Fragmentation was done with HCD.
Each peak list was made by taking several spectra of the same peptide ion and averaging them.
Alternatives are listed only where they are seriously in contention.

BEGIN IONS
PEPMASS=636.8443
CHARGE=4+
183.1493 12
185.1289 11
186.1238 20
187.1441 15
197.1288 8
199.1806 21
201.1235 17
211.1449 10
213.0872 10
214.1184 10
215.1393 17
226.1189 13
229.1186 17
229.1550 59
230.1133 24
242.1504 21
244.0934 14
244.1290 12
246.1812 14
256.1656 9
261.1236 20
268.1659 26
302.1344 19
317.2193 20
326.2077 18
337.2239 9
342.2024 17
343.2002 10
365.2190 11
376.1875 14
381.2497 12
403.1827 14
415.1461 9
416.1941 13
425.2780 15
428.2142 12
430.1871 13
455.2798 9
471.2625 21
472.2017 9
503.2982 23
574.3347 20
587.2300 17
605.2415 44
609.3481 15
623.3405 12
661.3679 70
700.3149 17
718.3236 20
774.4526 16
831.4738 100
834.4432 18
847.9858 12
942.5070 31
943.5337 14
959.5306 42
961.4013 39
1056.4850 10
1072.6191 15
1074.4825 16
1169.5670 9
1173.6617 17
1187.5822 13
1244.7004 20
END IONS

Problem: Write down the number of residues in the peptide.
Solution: 24 amino acid residues.

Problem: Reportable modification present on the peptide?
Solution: Nope.

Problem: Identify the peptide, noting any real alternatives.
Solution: TAETSDLQDLLIATLQGLSAWAVK - 99%

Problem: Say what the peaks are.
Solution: 246.1812 is y2, 317.2193 is y3, 503.2982 is y4, 574.3347 is y5, 661.3679 is y6, 774.4526 is y7, 831.4738 is y8, 959.5306 is y9, 1072.6191 is y10, 1173.6617 is y11, 1244.7004 is y12, 302.1344 is b3, 403.1827 is b4, 605.2415 is b6, 718.3236 is b7, 1187.5822 is b11, 229.1550 is y2-NH3, 942.5070 is y9-NH3, 471.2625 is y9-H2O++, 472.2017 is b5-H2O, 587.2300 is b6-H2O, 700.3149 is b7-H2O, 1056.4850 is b10-H2O, 1169.5670 is b11-H2O, 185.1289 is int IA, 187.1441 is int TL-CO, 197.1288 is int TL-H2O, 201.1235 is int LS, 215.1393 is int TL, 229.1186 is int DL, 242.1504 is int LQ, 244.0934 is int QD, 342.2024 is int DLL, 343.2002 is int TLQ, 416.1941 is int SAWA, 455.2798 is int DLLI

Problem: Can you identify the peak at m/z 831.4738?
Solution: m/z: 831.4738 | Ion: y8 | Description: the last 8 residues (GLSAWAVK), charge 1+

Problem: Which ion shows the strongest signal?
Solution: m/z 831.4738 corresponds to y8, i.e. the last 8 residues (GLSAWAVK), charge 1+.

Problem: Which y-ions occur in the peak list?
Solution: y2, y3, y4, y5, y6, y7, y8, y9, y10, y11 and y12.

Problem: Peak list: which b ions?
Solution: b3, b4, b6, b7 and b11.